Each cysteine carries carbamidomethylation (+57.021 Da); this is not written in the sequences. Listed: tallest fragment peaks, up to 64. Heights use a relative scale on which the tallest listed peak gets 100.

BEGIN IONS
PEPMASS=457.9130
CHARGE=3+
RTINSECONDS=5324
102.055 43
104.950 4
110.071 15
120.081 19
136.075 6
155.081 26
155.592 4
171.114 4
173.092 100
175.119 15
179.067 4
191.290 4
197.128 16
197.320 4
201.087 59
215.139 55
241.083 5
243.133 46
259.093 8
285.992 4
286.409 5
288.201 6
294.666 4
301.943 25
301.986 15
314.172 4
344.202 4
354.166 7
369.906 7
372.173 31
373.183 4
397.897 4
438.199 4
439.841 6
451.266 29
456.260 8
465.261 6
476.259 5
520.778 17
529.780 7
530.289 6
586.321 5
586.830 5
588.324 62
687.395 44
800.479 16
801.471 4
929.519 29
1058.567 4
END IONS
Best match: AELEEIVHYLR, 0.99
Mods: none
Formula: C62H98N16O19
Monoisotopic mass: 1370.7194 Da
Precursor mass error: -1.6 ppm
Share of listed intensity explained: 78%
Precursor neutral mass: 1370.717 Da
Residues whose order the peaks leave open: A1-E2
Matched peaks:
| m/z | ion |
|---|---|
| 102.055 | immonium E |
| 110.071 | immonium H |
| 136.075 | immonium Y |
| 173.092 | a2 |
| 175.119 | y1 |
| 201.087 | b2 |
| 215.139 | int EL-CO |
| 241.083 | int EE-H2O |
| 243.133 | int EL |
| 259.093 | int EE |
| 288.201 | y2 |
| 294.666 | y4 2+ |
| 314.172 | b3 |
| 344.202 | y5 2+ |
| 354.166 | int ELE-H2O |
| 372.173 | int ELE |
| 451.266 | y3 |
| 456.260 | y7-H2O 2+ |
| 465.261 | y7 2+ |
| 520.778 | y8-H2O 2+ |
| 529.780 | y8 2+ |
| 586.321 | y9 2+ |
| 588.324 | y4 |
| 687.395 | y5 |
| 800.479 | y6 |
| 929.519 | y7 |
| 1058.567 | y8 |

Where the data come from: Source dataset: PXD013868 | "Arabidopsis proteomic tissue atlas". This sample is of Arabidopsis thaliana origin. Atlas of the proteome and phosphoproteome of 30 tissues of Arabidopsis thaliana Col-0, with protein complex profiling by size-exclusion chromatography in leaf, flower and root, and a seed protein chase experiment with cycloheximide or MG132 over 8 to 24 h. Each sample was deeply fractionated offline, so runs are fractions of samples. The sample: strain: Columbia-0; genotype: wild type. Enzyme used for proteolysis: trypsin. Data were collected with HCD fragmentation on Q Exactive HF.